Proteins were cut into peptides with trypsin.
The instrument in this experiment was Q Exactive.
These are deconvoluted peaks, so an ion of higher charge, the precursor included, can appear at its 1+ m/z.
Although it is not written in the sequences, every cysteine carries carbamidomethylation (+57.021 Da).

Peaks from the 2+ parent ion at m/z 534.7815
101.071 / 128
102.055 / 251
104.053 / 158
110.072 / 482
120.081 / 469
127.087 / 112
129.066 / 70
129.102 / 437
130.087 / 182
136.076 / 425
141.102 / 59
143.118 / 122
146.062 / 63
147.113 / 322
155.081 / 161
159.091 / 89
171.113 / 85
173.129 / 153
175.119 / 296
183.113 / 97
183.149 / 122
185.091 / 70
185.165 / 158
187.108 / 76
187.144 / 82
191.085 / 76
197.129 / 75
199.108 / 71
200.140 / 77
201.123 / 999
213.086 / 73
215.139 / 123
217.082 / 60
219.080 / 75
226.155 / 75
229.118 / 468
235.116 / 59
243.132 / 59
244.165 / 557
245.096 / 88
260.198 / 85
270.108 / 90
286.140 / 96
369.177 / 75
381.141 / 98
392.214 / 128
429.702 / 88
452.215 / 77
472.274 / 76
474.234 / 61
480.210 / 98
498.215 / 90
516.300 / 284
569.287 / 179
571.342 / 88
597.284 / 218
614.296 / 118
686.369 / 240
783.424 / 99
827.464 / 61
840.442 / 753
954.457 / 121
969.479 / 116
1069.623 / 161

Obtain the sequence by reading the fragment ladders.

The precursor ion at m/z 534.7815 carries charge 2+, so its neutral mass is 1067.548 Da.

y series, read from the C-terminus, starting from water plus a proton (19.018):
y1 147.113: +128.095 = K
y2 244.165: +97.052 = P
y4 472.274: +228.109 = a gap, perhaps D + L/I, or E + V, or M + P
y5 571.342: +99.068 = V
y6 686.369: +115.027 = D
y7 783.424: +97.055 = P
y8 840.442: +57.018 = G
y9 969.479: +129.037 = E
How far from the last y ion to MH+? 99.08 = V

Reading from the N-terminal end, the b series starts at a proton (1.007):
b2 229.118: +228.111 = a gap, perhaps D + L/I, or E + V, or M + P
b3 286.140: +57.022 = G
b5 498.215: +212.075 = a gap, perhaps D + P
b6 597.284: +99.069 = V

These steps get as far as VEGPDV{228.109}PK, leaving the gaps open.

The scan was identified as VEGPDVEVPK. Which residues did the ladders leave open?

228.109 = EV (calculated 228.111)
Whole peptide: calculated 1067.550 Da, measured 1067.548.

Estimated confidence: confident, 99%
Peak assignments:
201.123	a2
840.442	y8
244.165	y2
229.118	b2
129.102	y1-H2O
147.113	y1
102.055	imm. E
686.369	y6
597.284	b6
130.087	y1-NH3
569.287	a6
155.081	internal-GP
392.214	y7++
969.479	y9
127.087	internal-GP-CO
783.424	y7
480.210	b5-H2O
286.140	b3
498.215	b5
270.108	internal-GPD
571.342	y5
472.274	y4
197.129	internal-VP
226.155	y2-H2O
369.177	internal-GPDV
213.086	internal-PD
185.091	internal-PD-CO